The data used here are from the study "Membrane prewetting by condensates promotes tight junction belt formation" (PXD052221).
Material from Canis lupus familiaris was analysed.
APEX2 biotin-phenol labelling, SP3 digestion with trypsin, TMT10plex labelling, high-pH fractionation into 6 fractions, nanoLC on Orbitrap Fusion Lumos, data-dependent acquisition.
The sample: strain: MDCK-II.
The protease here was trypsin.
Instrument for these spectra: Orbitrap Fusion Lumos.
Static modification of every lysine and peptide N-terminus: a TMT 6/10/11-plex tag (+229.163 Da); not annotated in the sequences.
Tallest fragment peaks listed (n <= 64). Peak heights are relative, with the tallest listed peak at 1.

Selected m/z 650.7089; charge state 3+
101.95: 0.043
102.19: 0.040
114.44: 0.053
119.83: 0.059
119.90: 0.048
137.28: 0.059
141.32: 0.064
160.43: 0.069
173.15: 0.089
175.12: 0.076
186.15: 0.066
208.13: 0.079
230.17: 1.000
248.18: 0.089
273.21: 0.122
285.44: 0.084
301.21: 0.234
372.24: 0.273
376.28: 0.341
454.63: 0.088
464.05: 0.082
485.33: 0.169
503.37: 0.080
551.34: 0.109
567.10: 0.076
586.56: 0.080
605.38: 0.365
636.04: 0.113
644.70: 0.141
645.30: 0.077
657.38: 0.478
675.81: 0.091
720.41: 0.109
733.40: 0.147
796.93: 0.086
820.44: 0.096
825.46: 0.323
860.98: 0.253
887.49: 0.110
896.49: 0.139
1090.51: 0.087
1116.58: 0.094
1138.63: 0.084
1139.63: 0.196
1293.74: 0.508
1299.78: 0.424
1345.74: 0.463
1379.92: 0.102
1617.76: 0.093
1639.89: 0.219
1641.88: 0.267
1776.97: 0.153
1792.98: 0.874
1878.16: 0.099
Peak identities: y1 (376.28), y3 (605.38), y4 (720.41), y7 (1293.74), y9(2+) (733.40), y11(2+) (825.46), b1 (301.21), b2 (372.24), b3 (485.33), b5 (657.38), b7(2+) (551.34), b9 (1345.74), a1 (273.21), precursor-H2O(3+) (644.70), cleaved tag (230.17)
Match: AALGDSKEDTQK
Estimated confidence: confident, 99%
Not ruled out: -
Modified residues: only the fixed ones | Formula: C75[13C]12H147N18[15N]3O28 | Theoretical neutral mass: 1949.1038 Da | Error: +0.5 ppm | Matched intensity: 49%